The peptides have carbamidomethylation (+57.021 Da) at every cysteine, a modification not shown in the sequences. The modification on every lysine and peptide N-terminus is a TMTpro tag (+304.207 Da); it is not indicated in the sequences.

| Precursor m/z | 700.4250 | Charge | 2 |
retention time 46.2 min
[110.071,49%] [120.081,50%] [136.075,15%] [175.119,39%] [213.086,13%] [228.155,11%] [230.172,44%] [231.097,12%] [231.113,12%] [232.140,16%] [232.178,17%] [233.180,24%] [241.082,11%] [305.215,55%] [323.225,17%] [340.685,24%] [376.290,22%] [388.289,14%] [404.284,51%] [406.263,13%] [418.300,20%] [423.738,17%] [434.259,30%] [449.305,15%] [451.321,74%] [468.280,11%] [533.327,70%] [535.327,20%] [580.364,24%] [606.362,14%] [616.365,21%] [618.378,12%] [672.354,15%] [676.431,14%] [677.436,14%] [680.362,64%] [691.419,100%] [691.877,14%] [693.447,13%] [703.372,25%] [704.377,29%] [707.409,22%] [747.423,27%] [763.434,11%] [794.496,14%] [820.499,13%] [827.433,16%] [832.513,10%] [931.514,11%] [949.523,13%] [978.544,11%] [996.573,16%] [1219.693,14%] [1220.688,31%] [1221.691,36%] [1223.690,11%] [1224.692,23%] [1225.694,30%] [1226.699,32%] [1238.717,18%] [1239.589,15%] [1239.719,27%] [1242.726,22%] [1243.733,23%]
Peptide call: VMATIEK (99%)
Modified residues: only the fixed ones
Chemical formula: C50[13C]14H112N10[15N]4O17S
Bond coverage: 6 of 6
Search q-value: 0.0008
Protein: B-cell CLL/lymphoma 7 protein family member C (BCL7C, Q8WUZ0)
Precursor neutral mass: 1398.835 Da
Residues the ladder does not order: none
Marked peaks: {"y1": 451.321, "y2": 580.364, "y3": 693.447, "y4": 794.496, "y6": 996.573, "b1": 404.284, "b2": 535.327, "b3": 606.362, "b4": 707.409, "b5": 820.499, "a1": 376.290, "precursor-H2O^2": 691.419, "tag ion": 305.215}

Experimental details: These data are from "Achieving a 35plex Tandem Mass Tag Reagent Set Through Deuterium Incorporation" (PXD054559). The origin of the sample is Homo sapiens. Recorded for this sample: material: cells. Cleaved with trypsin. For these spectra the fragmentation method was HCD.